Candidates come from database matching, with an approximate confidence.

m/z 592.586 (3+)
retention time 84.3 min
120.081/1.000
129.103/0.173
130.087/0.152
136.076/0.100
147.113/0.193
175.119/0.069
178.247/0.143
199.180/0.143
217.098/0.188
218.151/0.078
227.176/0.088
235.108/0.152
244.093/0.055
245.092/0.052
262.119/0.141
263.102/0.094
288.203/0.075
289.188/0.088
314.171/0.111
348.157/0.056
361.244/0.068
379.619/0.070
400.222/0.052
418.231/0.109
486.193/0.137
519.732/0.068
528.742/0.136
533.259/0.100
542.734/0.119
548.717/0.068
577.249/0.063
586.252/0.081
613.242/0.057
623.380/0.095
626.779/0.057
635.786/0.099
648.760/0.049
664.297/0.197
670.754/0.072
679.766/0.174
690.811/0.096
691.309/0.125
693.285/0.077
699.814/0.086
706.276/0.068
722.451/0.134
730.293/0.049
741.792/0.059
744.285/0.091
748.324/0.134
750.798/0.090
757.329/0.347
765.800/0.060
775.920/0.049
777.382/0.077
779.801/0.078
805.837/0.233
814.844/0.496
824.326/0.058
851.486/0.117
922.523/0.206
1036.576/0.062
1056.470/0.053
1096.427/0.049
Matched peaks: no assignments
First choice: unidentified
Precursor neutral mass: 1774.736 Da

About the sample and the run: The biological source of the sample is Moorella thermoacetica ATCC 39073. Experimental condition: strain: ATCC 39073. The protease here was trypsin. Mass spectrometer: Orbitrap Fusion Lumos. Fragmentation method: HCD.